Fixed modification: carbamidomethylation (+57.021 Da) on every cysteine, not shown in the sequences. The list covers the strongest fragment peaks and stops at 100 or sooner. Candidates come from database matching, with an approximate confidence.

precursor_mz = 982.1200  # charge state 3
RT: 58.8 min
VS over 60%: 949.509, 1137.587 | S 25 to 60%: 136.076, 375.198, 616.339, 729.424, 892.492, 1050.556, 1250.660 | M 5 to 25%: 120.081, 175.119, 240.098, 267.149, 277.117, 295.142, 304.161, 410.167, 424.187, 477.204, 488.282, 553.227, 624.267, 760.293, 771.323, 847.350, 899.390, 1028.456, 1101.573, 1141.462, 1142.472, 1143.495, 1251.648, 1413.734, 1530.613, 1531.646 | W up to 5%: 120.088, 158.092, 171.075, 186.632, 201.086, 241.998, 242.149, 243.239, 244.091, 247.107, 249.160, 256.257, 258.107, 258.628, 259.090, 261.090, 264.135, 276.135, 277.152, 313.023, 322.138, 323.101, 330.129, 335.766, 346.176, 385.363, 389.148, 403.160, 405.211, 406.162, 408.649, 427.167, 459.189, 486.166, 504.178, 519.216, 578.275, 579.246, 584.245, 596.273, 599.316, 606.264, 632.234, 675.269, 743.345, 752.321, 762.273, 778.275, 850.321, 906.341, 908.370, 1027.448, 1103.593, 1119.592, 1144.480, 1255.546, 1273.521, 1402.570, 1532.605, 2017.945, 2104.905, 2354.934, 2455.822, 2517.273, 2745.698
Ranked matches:
1. FFEEAFQQDMEQYLSTGYLQIAER as its M+1 isotope [90%]
Modifications: none
Cleavages seen: 22 of 23
Taxon: Homo sapiens
Residues the ladder does not order: none
What each peak is:
120.081 → immonium F
136.076 → immonium Y
158.092 → y1-17
175.119 → y1
201.086 → internal EA
240.098 → internal EQ-18
242.149 → internal LQ
244.091 → internal QD
249.160 → internal YL-28
258.107 → internal EQ
259.090 → internal EE
261.090 → internal ME
267.149 → a2
276.135 → internal FQ
277.117 → internal FE
277.152 → internal YL
295.142 → b2
304.161 → y2
322.138 → internal TGY
330.129 → internal EEA
375.198 → y3
389.148 → internal MEQ
405.211 → internal QYL
406.162 → internal FEE
424.187 → b3
488.282 → y4
504.178 → internal QDME
519.216 → internal FQQD
553.227 → b4
596.273 → a5
599.316 → y5-17
616.339 → y5
624.267 → b5
729.424 → y6
771.323 → b6
892.492 → y7
899.390 → b7
949.509 → y8
1027.448 → b8
1028.456 → b8 M+1
1050.556 → y9
1119.592 → y10-18
1137.587 → y10
1142.472 → b9
1250.660 → y11
1273.521 → b10
1402.570 → b11
1413.734 → y12
1530.613 → b12

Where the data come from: Sample origin: Homo sapiens. Digest: trypsin. Spectra were acquired by HCD fragmentation.